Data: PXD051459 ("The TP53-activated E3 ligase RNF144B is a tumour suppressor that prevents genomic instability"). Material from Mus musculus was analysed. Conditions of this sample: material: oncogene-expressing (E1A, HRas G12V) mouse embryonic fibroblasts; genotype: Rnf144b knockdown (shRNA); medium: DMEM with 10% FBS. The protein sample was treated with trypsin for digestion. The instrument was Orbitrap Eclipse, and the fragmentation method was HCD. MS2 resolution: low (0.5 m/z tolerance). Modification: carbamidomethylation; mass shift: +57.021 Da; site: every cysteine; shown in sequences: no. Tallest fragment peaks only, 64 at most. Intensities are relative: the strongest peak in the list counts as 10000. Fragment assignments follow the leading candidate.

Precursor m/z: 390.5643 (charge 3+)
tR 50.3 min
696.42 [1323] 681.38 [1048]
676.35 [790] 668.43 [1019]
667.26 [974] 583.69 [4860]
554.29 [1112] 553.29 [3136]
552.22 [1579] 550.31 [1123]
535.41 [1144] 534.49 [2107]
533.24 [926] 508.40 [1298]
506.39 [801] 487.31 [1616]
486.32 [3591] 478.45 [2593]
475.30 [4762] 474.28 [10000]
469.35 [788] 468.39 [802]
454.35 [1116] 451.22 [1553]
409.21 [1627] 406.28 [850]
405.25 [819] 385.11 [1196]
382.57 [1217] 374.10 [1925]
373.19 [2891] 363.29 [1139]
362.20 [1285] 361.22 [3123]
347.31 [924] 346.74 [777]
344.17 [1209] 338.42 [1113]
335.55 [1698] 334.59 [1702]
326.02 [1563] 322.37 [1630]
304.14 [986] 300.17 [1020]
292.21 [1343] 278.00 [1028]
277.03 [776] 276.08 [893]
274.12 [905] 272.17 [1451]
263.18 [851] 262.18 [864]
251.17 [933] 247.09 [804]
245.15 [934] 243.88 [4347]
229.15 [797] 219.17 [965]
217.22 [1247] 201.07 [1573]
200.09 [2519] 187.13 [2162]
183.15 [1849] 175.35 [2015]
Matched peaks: {"243.88": "b4++", "292.21": "b5++", "344.17": "y2-NH3+", "361.22": "y2+", "405.25": "b7++", "474.28": "y3+", "478.45": "y7++", "486.32": "b4+", "696.42": "b6+"}
Peptide candidates:
  TIRDPILWR, probability 99%
Modifications: none
Elemental formula: C54H88N16O13
Share of listed intensity explained: 26%
Bond coverage: 5 of 8
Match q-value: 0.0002
Species: Mus musculus
Measured neutral mass: 1168.671 Da
Residues the ladder does not order: T1-I2, R3-D4, W8-R9